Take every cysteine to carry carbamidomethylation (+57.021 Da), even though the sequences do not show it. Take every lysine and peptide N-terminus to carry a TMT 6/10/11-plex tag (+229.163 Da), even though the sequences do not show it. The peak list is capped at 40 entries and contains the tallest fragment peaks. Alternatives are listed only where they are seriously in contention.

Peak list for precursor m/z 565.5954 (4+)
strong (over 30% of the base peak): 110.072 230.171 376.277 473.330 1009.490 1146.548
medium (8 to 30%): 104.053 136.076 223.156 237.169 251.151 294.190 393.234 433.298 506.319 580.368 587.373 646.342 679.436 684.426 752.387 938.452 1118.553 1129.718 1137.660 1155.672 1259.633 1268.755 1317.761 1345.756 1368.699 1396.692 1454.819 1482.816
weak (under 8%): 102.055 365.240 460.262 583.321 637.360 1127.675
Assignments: 376.277 = y1; 433.298 = y2; 587.373 = y4; 294.190 = y4++; 684.426 = y5; 1155.672 = b10; 1268.755 = b11; 1137.660 = b10-H2O; 1127.675 = a10; 230.171 = tag ion
Top hit: VRPASTGGLSLLPPPPGGK
Confidence in the match: 0.90
Molecular formula: C97[13C]8H177N25[15N]2O27; Monoisotopic mass: 2258.3516 Da; Precursor error: +0.4 ppm; Matched intensity: 22%; Bond coverage: 6 of 18; Source protein: Adaptin ear-binding coat-associated protein 2 (NECAP2, Q9NVZ3); Organism: Homo sapiens; Measured neutral mass: 2258.352 Da; Stretches of unproven order: V1-S10, L12-P14, P16-G17

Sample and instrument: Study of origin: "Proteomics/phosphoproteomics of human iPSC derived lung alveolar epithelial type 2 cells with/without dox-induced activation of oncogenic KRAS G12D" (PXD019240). organism=Homo sapiens. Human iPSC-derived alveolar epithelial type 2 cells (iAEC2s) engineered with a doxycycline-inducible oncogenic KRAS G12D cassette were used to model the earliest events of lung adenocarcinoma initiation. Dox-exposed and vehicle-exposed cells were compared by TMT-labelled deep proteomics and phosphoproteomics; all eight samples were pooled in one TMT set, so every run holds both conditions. Recorded for this sample: strain: iPSC line with NKX2-1 GFP and SFTPC tdTomato reporters; material: iPSC-derived alveolar epithelial type 2 cells; genotype: doxycycline-inducible KRAS G12D in AAVS1; extract: whole proteome; tmt mix: doxycycline vs vehicle. The peptides result from digestion with trypsin. The instrument in this experiment was Q Exactive HF-X. Peaks come from MaxQuant's processed lists, in which most multiply charged fragments are given as 1+.